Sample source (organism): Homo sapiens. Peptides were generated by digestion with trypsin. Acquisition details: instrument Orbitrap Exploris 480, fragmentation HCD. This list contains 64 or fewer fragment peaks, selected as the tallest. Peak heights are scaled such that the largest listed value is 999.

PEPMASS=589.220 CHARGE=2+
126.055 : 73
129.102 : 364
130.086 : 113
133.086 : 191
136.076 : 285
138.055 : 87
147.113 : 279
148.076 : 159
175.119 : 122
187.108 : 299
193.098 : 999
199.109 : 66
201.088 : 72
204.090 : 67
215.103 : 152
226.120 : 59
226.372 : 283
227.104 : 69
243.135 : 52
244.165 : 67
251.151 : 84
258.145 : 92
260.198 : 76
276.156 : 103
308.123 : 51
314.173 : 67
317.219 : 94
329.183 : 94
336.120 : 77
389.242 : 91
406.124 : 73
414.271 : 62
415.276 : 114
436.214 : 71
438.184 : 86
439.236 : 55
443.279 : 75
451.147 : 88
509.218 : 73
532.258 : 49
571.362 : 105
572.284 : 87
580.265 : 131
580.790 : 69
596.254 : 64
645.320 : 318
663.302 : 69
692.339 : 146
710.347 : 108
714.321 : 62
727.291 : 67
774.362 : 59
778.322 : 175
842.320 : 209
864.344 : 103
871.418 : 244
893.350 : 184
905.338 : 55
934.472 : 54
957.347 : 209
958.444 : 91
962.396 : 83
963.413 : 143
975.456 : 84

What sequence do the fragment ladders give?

For precursor m/z 589.220 and charge 2+: neutral mass 1176.425 Da.

y series, read from the C-terminus, starting from water plus a proton (19.018):
y1 147.113: +128.095 = K
y3 438.184: +291.071 = possibly C(+57.02) + M
y4 509.218: +71.034 = A
y5 580.265: +71.047 = A
y6 727.291: +147.026 = M(+15.99)
y7 842.320: +115.029 = D
y8 957.347: +115.027 = D
End of the y ladder to MH+: 220.09 = Y with the terminal +57.02

From a start of one proton (1.007), the b ions read from the N-terminal end:
b ion 336.120: +335.113 = an unread stretch
b ion 451.147: +115.027 = D

Sequence with mass gaps: [+57.0215]-YDDM[+15.9949]AA[291.071]K.

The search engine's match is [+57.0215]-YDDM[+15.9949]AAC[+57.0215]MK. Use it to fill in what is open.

C[+57.0215]M accounts for the 291.071 gap (calc. 291.071).
Total: 1176.425 Da calculated, 1176.425 Da from the precursor.

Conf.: 85%
Peak labels:
147.113	y1
438.184	y3
509.218	y4
580.265	y5
727.291	y6
842.320	y7
957.347	y8
336.120	b2
451.147	b3
129.102	y1-18
130.086	y1-17
778.322	y7-64
893.350	y8-64
193.098	a1
308.123	a2
136.076	imm(Y)